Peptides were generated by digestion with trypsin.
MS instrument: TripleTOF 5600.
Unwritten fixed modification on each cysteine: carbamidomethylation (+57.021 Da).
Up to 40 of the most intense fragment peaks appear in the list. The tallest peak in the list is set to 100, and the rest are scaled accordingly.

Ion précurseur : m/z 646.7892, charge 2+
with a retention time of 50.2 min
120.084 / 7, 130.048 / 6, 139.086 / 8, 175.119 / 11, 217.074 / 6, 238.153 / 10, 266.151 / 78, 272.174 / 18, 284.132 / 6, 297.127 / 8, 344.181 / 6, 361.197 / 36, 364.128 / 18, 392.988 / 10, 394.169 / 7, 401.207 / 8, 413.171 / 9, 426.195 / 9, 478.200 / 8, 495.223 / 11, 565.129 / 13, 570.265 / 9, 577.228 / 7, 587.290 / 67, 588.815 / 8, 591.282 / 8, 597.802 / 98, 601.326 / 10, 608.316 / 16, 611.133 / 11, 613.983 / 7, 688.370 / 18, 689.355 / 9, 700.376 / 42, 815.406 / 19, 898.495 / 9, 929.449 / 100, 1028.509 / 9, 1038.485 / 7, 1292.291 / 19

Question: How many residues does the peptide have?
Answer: A total of 10 residues.

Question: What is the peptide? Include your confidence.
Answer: S[Phospho]PVNDLPEWR
Match probability: 99%

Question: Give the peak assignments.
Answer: {"175.119": "y_1", "266.151": "b_3-98", "361.197": "y_2", "364.128": "b_3", "426.195": "internal-PVND", "495.223": "b_5-98", "570.265": "y_4-17", "587.290": "y_4", "597.802": "p-98^2", "700.376": "y_5", "815.406": "y_6", "929.449": "y_7", "1028.509": "y_8"}

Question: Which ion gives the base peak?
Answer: m/z 929.449 is due to y_7, that is, the last 7 residues (NDLPEWR), charge 1+.

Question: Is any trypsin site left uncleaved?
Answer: None present.